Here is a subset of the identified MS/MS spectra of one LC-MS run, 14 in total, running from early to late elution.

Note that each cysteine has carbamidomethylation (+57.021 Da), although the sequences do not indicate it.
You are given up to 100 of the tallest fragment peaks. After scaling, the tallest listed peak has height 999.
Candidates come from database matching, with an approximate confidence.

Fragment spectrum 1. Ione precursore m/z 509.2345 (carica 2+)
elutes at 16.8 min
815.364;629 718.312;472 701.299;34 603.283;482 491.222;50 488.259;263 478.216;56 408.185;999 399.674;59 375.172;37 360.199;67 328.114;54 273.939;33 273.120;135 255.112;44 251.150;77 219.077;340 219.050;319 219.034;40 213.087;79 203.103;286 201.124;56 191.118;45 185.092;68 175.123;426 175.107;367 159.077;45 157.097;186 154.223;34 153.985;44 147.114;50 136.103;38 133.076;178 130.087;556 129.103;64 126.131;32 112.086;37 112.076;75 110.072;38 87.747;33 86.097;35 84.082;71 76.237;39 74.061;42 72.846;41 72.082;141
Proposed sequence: TTPDDQANR (prob. 0.99)
Mass error: +2.1 ppm; Bonds covered: 5 of 8
Marked peaks: a1 (74.061), Imm-R-NH3 (112.086), a2 (175.107), b2-H2O (185.092), b2 (203.103), internal-PD (213.087), internal-PDD (328.114), y3 (360.199), y7-NH3²⁺ (399.674), y7²⁺ (408.185), y4 (488.259), y5 (603.283), y6 (718.312), y7 (815.364)

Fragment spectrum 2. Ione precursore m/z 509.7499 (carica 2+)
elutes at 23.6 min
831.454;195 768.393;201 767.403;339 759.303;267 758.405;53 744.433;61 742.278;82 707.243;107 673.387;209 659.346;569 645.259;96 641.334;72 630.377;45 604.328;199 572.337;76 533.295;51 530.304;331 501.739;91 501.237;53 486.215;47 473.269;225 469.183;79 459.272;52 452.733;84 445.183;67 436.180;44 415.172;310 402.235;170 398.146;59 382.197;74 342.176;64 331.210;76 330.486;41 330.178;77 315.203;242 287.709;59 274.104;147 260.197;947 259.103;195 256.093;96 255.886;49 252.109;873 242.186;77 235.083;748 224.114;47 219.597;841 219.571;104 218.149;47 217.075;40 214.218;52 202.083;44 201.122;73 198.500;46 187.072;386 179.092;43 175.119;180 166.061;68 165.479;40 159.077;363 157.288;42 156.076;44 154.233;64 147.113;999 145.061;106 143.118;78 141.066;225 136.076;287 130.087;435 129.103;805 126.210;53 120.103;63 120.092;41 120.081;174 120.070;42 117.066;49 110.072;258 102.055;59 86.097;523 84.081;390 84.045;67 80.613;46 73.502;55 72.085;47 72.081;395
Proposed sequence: NHYASADIK (prob. 0.99)
Mass error: -2.7 ppm; Bonds covered: 6 of 8
Marked peaks: Imm-K-NH3 (84.081), Imm-L/I (86.097), Imm-H (110.072), y1-H2O (129.103), y1-NH3 (130.087), Imm-Y (136.076), internal-AS-H2O (141.066), y1 (147.113), internal-AS (159.077), internal-AD (187.072), a2 (224.114), b2-NH3 (235.083), y2-H2O (242.186), b2 (252.109), internal-SAD-H2O (256.093), y2 (260.197), internal-SAD (274.104), b3-NH3 (398.146), b3 (415.172), y8²⁺ (452.733), b4-NH3 (469.183), b4 (486.215), precursor-NH3²⁺ (501.237), y5 (533.295), y6 (604.328), b7-NH3 (742.278), b7 (759.303), y7 (767.403)

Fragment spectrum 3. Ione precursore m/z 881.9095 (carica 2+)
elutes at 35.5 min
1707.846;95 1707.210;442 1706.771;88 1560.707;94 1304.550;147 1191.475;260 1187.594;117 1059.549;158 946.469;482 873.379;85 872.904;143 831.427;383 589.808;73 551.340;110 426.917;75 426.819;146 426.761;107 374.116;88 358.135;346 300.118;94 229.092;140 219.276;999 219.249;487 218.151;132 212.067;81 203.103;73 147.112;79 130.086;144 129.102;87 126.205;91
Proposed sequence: TTDEEQIDQEREAAK (prob. 0.99)
Mass error: +1.6 ppm; Bonds covered: 7 of 14
Marked peaks: y1-H2O (129.102), y1-NH3 (130.086), y1 (147.112), b2 (203.103), y2 (218.151), b3-H2O (300.118), internal-DEE (374.116), y7 (831.427), precursor-H2O²⁺ (872.904), precursor-NH3²⁺ (873.379), y8 (946.469), y9 (1059.549), y10 (1187.594), y13 (1560.707)

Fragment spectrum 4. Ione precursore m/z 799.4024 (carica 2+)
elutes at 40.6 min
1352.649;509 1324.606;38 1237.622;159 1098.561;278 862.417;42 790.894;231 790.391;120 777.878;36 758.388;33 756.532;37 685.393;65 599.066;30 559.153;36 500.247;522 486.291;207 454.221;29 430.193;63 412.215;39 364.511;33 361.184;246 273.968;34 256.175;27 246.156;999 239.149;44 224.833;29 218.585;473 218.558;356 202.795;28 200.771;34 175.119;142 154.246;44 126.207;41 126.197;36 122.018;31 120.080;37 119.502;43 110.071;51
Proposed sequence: VREDHVSSVLDDAR (prob. 0.90)
Mass error: +2.9 ppm; Bonds covered: 6 of 13
Marked peaks: Imm-H (110.071), y1 (175.119), b2-NH3 (239.149), y2 (246.156), b2 (256.175), y3 (361.184), b4 (500.247), precursor-H2O²⁺ (790.391), precursor-NH3²⁺ (790.894), y8 (862.417), y10 (1098.561), b11 (1237.622), y12-H2O (1324.606), b12 (1352.649)

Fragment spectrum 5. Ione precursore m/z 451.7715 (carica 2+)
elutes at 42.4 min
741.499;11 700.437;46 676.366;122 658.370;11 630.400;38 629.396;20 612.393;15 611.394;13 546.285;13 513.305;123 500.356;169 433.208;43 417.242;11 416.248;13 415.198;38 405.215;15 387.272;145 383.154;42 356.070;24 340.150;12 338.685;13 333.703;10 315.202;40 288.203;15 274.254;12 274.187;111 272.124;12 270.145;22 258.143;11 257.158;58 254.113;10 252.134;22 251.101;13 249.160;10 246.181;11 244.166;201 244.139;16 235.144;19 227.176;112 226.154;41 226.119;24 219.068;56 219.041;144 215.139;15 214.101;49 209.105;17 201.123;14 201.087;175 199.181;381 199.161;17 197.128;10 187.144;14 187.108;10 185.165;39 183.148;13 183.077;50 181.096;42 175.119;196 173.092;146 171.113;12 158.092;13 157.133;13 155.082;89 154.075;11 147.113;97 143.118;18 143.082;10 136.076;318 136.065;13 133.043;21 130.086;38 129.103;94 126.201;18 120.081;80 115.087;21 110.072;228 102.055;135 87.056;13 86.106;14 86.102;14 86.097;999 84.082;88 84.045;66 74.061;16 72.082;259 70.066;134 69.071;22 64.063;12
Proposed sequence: IIYPTAPK (prob. 0.99)
Mass error: +1.3 ppm; Bonds covered: 6 of 7
Marked peaks: Imm-P (70.066), Imm-T (74.061), Imm-K-NH3 (84.082), Imm-L/I (86.097), y1-H2O (129.103), y1-NH3 (130.086), Imm-Y (136.076), y1 (147.113), internal-TA-H2O (155.082), internal-TA (173.092), a2 (199.181), y2-H2O (226.154), b2 (227.176), y2 (244.166), internal-PTA-H2O (252.134), y5²⁺ (257.158), internal-PTA (270.145), y3 (315.202), y6²⁺ (338.685), y4 (416.248), internal-YPTA (433.208), y5 (513.305), y6 (676.366)
Probable co-eluting peptide: EAAELIVR [z=2] - y1 (175.119), b2 (201.087), b3 (272.124), y2 (274.187), y3 (387.272), y4 (500.356), y5 (629.396), y6 (700.437)

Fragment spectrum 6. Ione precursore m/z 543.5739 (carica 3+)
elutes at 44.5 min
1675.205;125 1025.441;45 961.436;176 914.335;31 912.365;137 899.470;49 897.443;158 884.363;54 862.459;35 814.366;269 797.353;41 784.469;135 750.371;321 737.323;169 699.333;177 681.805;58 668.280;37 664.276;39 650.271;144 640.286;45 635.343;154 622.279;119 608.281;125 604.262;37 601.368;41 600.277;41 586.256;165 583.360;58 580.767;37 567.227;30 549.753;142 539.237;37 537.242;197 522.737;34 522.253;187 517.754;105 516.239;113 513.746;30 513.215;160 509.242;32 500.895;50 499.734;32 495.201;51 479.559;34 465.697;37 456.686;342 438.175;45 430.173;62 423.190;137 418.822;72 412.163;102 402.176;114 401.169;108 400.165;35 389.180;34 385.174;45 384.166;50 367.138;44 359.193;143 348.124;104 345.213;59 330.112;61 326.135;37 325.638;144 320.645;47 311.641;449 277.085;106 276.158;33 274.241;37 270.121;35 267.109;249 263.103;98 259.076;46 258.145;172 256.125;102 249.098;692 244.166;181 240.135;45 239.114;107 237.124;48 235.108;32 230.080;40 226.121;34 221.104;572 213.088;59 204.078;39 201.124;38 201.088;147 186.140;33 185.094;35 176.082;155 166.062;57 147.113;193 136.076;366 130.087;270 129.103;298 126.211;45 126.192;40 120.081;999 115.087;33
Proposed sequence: EHYTHFDLYM[+15.9949]EK (prob. 0.99)
Mass error: +1.3 ppm; Bonds covered: 10 of 11
Marked peaks: Imm-F (120.081), y1-H2O (129.103), y1-NH3 (130.087), Imm-Y (136.076), y1 (147.113), internal-FD-CO (235.108), a2 (239.114), b2-H2O (249.098), y2-H2O (258.145), internal-M[+15.9949]E-H2O (259.076), internal-FD (263.103), b2 (267.109), y2 (276.158), internal-M[+15.9949]E (277.085), b5-H2O²⁺ (325.638), y3-CH4SO (359.193), internal-HFD (400.165), a3 (402.176), b3-H2O (412.163), y3 (423.190), b3 (430.173), b7-H2O²⁺ (456.686), b7²⁺ (465.697), b4-H2O (513.215), y8-CH4SO²⁺ (517.754), y4-CH4SO (522.253), internal-HYTH (539.237), y8²⁺ (549.753), y4 (586.256), y9²⁺ (600.277), y5-CH4SO (635.343), a5 (640.286), b5-H2O (650.271), b5 (668.280), y10²⁺ (681.805), y5 (699.333), y6-CH4SO (750.371), y6 (814.366), y7-CH4SO (897.443), b7-H2O (912.365), y7 (961.436), b8-H2O (1025.441)

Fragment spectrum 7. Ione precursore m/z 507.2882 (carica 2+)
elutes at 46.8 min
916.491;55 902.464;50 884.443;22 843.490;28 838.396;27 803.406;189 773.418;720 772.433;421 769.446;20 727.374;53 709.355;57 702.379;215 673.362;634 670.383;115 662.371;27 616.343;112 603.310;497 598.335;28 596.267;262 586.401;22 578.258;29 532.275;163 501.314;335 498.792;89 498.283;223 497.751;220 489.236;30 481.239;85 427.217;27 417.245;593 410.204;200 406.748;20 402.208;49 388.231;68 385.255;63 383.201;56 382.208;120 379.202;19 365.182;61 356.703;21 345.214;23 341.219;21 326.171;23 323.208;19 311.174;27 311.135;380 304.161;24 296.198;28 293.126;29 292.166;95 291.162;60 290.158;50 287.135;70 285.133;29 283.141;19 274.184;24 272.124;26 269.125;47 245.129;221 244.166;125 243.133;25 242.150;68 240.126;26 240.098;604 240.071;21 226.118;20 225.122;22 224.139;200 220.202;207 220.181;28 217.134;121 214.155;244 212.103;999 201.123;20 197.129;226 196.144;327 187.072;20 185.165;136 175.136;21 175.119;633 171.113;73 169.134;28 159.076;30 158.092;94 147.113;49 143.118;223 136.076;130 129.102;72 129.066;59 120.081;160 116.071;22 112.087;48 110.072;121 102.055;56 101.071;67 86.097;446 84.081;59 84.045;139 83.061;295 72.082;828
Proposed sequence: QLVGDINVR (prob. 0.90)
Mass error: -4.6 ppm; Bonds covered: 7 of 8
Marked peaks: Imm-V (72.082), Imm-Q-NH3 (84.045), Imm-L/I (86.097), a1 (101.071), Imm-R-NH3 (112.087), y1-NH3 (158.092), y1 (175.119), a2 (214.155), b2-H2O (224.139), b2-NH3 (225.122), b2 (242.150), internal-VGD (272.124), y2 (274.184), b3-H2O (323.208), b3 (341.219), y3 (388.231), precursor-H2O²⁺ (498.283), y4 (501.314), y5-H2O (598.335), y5 (616.343), y6 (673.362), y7 (772.433)

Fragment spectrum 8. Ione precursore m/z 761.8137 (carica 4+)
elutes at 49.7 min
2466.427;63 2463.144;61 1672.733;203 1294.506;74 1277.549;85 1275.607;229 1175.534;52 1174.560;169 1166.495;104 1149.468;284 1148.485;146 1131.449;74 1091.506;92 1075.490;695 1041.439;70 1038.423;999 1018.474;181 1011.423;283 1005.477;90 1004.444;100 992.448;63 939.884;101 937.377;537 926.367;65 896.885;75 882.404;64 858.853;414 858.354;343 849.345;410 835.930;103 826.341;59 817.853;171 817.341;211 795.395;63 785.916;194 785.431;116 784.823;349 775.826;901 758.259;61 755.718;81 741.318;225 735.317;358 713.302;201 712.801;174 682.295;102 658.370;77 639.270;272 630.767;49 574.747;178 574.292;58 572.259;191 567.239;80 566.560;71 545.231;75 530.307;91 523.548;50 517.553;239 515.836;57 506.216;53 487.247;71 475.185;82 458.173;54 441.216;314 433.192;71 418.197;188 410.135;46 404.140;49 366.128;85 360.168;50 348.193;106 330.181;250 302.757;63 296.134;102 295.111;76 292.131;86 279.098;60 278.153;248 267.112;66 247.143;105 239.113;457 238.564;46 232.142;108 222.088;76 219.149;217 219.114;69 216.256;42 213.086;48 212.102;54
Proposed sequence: THGHGQTYEHEFGSM[+15.9949]YQTSDYMYMK (prob. 0.99)
Mass error: +1.5 ppm; Bonds covered: 18 of 24
Marked peaks: b2 (239.113), y2 (278.153), internal-DY (279.098), internal-YQ (292.131), internal-YM (295.111), b3 (296.134), b7²⁺ (360.168), internal-SDY (366.128), internal-DYM (410.135), b4 (433.192), y3 (441.216), internal-YMY (458.173), b9²⁺ (506.216), b14³⁺ (523.548), y4 (572.259), b10²⁺ (574.747), b11-NH3²⁺ (630.767), b11²⁺ (639.270), b12²⁺ (712.801), b12²⁺+i (713.302), y5 (735.317), b13²⁺ (741.318), b14-H2O²⁺ (775.826), b14²⁺ (784.823), b15-H2O²⁺ (849.345), b15²⁺ (858.354), b15²⁺+i (858.853), y7 (937.377), b16²⁺ (939.884), b9 (1011.423), y8 (1038.423), b10-NH3 (1131.449), b10 (1148.485), y9-NH3 (1149.468), y9 (1166.495), b11 (1277.549)

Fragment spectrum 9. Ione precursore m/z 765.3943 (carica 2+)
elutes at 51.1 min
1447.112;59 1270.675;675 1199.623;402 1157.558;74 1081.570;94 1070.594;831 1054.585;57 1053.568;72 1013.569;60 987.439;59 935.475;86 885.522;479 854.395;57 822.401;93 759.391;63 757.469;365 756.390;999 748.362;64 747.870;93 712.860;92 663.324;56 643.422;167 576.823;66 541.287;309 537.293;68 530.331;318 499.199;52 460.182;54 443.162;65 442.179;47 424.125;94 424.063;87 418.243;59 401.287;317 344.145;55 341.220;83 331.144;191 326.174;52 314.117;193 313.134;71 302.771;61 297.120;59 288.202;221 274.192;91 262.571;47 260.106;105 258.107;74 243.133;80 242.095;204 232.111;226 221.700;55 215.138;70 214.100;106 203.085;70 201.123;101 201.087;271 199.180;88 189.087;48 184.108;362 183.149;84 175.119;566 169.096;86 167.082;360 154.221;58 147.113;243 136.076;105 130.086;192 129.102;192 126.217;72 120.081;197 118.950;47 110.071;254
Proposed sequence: QMAEGQQNLELIR (prob. 0.99)
Mass error: +4.7 ppm; Bonds covered: 11 of 12
Marked peaks: y1 (175.119), internal-AE (201.087), internal-MA (203.085), internal-LE-CO (215.138), a2 (232.111), b2-H2O (242.095), internal-LE (243.133), internal-AEG (258.107), b2 (260.106), y2 (288.202), b3-H2O (313.134), b3-NH3 (314.117), b3 (331.144), y3 (401.287), b4-H2O (442.179), b4-NH3 (443.162), b4 (460.182), b5-H2O (499.199), y4 (530.331), y5 (643.422), precursor-H2O²⁺ (756.390), y6 (757.469), y7 (885.522), y8 (1013.569), y9-NH3 (1053.568), y9 (1070.594), y10 (1199.623), y11 (1270.675)

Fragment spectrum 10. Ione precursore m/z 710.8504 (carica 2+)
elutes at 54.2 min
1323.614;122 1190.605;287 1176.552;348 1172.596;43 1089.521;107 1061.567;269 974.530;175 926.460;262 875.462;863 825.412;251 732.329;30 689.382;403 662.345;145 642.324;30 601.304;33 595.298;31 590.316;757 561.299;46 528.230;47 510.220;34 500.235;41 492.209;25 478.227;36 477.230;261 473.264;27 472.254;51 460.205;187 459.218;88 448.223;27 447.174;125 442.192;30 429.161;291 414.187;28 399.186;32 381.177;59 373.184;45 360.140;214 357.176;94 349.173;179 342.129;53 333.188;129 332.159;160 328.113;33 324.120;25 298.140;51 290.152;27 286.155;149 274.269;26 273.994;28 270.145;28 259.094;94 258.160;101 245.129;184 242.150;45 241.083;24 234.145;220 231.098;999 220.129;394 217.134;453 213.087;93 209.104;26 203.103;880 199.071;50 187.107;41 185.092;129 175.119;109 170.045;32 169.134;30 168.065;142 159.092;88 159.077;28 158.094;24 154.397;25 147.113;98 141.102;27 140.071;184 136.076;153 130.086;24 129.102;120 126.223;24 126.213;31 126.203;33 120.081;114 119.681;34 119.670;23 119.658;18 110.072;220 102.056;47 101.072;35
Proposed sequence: TEESVWVLQDSK (prob. 0.99)
Mass error: -1.4 ppm; Bonds covered: 10 of 11
Marked peaks: Imm-Q (101.072), Imm-E (102.056), y1-H2O (129.102), y1-NH3 (130.086), y1 (147.113), Imm-W (159.092), internal-SV (187.107), a2 (203.103), b2-H2O (213.087), b2 (231.098), y2 (234.145), internal-EE-H2O (241.083), internal-LQ (242.150), internal-VW-CO (258.160), internal-EE (259.094), internal-VW (286.155), b3-H2O (342.129), y3 (349.173), internal-LQD (357.176), b3 (360.140), internal-SVW (373.184), b4-H2O (429.161), b4 (447.174), y4-H2O (459.218), y4-NH3 (460.205), internal-SVWV (472.254), y4 (477.230), b5-H2O (528.230), y5 (590.316), y6 (689.382), y7 (875.462), b8-H2O (926.460), y8 (974.530), y9 (1061.567), y10-H2O (1172.596), y10 (1190.605)

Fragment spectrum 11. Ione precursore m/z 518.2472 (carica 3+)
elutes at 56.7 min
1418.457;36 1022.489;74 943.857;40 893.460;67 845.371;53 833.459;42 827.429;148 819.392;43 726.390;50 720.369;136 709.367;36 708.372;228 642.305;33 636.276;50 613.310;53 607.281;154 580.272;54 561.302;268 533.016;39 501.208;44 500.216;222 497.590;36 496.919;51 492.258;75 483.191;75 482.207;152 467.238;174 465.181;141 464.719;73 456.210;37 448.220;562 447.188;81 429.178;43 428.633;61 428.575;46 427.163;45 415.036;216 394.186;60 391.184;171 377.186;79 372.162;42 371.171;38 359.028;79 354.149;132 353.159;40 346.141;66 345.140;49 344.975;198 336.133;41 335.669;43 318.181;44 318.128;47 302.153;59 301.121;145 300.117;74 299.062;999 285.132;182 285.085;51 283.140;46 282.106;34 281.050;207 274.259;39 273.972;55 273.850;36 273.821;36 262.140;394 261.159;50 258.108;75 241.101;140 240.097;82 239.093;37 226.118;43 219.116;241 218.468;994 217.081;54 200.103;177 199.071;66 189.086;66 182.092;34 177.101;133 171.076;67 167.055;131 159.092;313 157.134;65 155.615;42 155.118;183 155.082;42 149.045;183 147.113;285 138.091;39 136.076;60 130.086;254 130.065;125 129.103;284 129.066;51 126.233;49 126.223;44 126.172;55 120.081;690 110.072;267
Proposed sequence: M[+15.9949]VFHEGQFLWDK (prob. 0.99)
Mass error: +1.1 ppm; Bonds covered: 8 of 11
Marked peaks: Imm-H (110.072), Imm-F (120.081), y1-H2O (129.103), y1-NH3 (130.086), y1 (147.113), Imm-W (159.092), a2 (219.116), y2 (262.140), b3 (394.186), y3 (448.220), b4-CH4SO (467.238), y4 (561.302), y9²⁺ (580.272), y5 (708.372), y6-NH3 (819.392), b7 (845.371), y7 (893.460), y8 (1022.489)

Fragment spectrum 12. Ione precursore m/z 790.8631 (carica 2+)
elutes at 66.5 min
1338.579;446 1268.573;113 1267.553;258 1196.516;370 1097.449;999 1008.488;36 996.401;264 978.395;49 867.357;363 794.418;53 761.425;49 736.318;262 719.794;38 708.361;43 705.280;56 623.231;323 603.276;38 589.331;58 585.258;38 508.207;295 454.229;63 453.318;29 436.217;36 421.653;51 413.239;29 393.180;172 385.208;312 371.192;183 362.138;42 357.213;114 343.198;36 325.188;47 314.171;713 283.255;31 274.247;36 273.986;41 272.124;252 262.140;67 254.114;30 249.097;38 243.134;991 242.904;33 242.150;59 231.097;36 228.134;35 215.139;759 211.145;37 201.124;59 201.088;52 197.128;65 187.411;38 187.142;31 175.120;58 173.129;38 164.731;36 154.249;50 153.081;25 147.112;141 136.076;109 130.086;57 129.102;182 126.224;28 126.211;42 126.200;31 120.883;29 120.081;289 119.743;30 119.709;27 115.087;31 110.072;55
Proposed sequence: IEAAVTEMIDDMDK (prob. 0.99)
Mass error: +0.4 ppm; Bonds covered: 12 of 13
Marked peaks: y1-H2O (129.102), y1-NH3 (130.086), y1 (147.112), internal-VT-CO (173.129), internal-EA (201.088), internal-VT (201.124), a2 (215.139), internal-TE (231.097), internal-AAV (242.150), b2 (243.134), internal-EAA-H2O (254.114), y2 (262.140), internal-EAA (272.124), b3 (314.171), internal-AAVT (343.198), a4 (357.213), internal-TEM (362.138), internal-EAAV (371.192), b4 (385.208), y3 (393.180), y4 (508.207), y5 (623.231), y6 (736.318), y7 (867.357), y8-H2O (978.395), y8 (996.401), y9 (1097.449), y10 (1196.516), y11 (1267.553), y12 (1338.579)

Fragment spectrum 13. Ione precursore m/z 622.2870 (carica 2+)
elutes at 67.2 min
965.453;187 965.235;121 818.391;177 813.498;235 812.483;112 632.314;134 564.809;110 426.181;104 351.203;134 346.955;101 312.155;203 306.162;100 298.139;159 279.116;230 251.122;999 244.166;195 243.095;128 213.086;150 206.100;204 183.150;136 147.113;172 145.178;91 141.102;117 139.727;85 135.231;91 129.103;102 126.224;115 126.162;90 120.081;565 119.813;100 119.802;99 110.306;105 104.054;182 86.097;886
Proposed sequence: MFFWMQEPK (prob. 0.99)
Mass error: +2.3 ppm; Bonds covered: 5 of 8
Marked peaks: Imm-M (104.054), Imm-F (120.081), y1-H2O (129.103), y1 (147.113), y2 (244.166), a2 (251.122), b2 (279.116), b3 (426.181), y5 (632.314), y6 (818.391), y7 (965.453)

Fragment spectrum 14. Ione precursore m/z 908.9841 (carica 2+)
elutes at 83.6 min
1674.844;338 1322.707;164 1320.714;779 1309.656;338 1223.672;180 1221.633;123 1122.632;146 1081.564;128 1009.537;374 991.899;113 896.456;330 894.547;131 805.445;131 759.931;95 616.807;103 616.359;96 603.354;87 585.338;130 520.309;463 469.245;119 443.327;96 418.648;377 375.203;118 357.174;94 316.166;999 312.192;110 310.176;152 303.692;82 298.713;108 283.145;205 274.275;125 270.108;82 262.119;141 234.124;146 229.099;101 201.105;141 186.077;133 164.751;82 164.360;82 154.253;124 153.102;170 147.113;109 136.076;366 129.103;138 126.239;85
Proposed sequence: VSFYPTLLYNVLMEK (prob. 0.90)
Mass error: +3.1 ppm; Bonds covered: 6 of 14
Marked peaks: y1-H2O (129.103), Imm-Y (136.076), y1 (147.113), internal-PTL (312.192), b3-H2O (316.166), y7 (896.456), y8 (1009.537), y9 (1122.632), y10 (1223.672), y11 (1320.714)

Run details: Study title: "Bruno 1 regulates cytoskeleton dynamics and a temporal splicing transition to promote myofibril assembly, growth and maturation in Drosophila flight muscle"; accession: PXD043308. In terms of species, the sample is from Drosophila melanogaster. The sample: material: flight muscle. Proteins were cut into peptides with trypsin. Spectra from Q Exactive HF, fragmentation method HCD.